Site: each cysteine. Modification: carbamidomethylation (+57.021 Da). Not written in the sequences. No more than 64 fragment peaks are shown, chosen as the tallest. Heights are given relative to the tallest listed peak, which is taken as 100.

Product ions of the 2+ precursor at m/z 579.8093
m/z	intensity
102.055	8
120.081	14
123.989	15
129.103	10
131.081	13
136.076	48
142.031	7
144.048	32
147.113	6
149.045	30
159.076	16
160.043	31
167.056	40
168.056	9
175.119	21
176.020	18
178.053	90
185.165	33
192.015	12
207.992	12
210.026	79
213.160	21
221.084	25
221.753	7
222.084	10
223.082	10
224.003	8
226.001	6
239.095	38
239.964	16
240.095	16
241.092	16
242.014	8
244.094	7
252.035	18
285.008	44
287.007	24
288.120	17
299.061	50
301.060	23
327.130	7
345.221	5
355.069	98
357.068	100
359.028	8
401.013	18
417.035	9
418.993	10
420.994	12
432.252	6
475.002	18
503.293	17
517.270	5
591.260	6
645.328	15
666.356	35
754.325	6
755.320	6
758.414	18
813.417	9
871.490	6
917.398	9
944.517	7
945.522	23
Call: SAELLQAAAER, 0.90
Modified residues: none
Theoretical neutral mass: 1157.6041 Da
Explained intensity: 9%
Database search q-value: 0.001
Annotation:
imm. E 102.055
a2 131.081
b2 159.076
y1 175.119
b3 288.120
y5 517.270
y6 645.328
y7 758.414
y8 871.490

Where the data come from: enzyme=trypsin. Run on Orbitrap Fusion. Note that fragments of known charge are reported as if singly charged.